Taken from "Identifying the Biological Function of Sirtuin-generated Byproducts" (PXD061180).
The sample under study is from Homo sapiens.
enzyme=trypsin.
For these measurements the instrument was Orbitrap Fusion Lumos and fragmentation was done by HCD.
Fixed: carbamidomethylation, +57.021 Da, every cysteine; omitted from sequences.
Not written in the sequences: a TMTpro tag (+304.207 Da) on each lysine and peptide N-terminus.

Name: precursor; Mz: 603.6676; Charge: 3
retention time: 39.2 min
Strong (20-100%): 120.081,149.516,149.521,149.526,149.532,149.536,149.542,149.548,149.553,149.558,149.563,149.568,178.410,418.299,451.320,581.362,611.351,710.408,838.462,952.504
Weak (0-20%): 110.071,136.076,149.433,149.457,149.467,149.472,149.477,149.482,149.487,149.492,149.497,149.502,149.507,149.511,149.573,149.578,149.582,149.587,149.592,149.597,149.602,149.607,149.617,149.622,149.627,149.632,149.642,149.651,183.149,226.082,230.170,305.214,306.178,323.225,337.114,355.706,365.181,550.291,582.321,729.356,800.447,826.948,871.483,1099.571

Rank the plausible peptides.
LYEQNFVCK - 99%

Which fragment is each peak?
451.320 y(1) +K
611.351 y(2) +C
306.178 y(2)++
418.299 b(1) +L
581.362 b(2) +Y
710.408 b(3) +E
838.462 b(4) +Q
952.504 b(5) +N
1099.571 b(6) +F
120.081 Imm-F
136.076 Imm-Y
305.214 whole tag

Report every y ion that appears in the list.
y1 and y2.

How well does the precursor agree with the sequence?
Theory gives m/z 603.6669; the error is then +1.2 ppm.

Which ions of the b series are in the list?
b1, b2, b3, b4, b5 and b6.

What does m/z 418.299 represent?
The peak at m/z 418.299 is the ion b(1), which here means the first residue (L), charge 1+.